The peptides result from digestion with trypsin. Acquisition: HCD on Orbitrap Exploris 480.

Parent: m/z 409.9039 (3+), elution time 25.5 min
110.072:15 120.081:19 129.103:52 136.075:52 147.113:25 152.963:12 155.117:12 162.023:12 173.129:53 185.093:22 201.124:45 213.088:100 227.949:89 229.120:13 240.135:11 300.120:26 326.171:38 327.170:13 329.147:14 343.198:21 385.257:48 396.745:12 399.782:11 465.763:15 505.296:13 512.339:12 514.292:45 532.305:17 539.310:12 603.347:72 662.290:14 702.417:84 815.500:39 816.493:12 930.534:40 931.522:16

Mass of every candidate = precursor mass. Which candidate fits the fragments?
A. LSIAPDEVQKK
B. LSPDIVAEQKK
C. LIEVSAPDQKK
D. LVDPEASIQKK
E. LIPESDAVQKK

Answer: B, LSPDIVAEQKK. Matching b and y ions: 3 for A, 9 for B, 1 for C, 1 for D and 1 for E.

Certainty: confident, 99%
Fragment assignments:
m/z 147.113: y1 +K
m/z 532.305: y4 +EQK
m/z 603.347: y5 +A
m/z 702.417: y6 +V
m/z 815.500: y7 +I
m/z 930.534: y8 +D
m/z 465.763: y8^2+
m/z 514.292: y9^2+ +P
m/z 201.124: b2 +LS
m/z 129.103: y1-H2O
m/z 385.257: y3-H2O
m/z 343.198: y6-NH3^2+
m/z 173.129: a2
m/z 185.093: internal-SP
m/z 213.088: internal-PD
m/z 229.120: internal-DI
m/z 300.120: internal-SPD
m/z 326.171: internal-PDI
m/z 329.147: internal-AEQ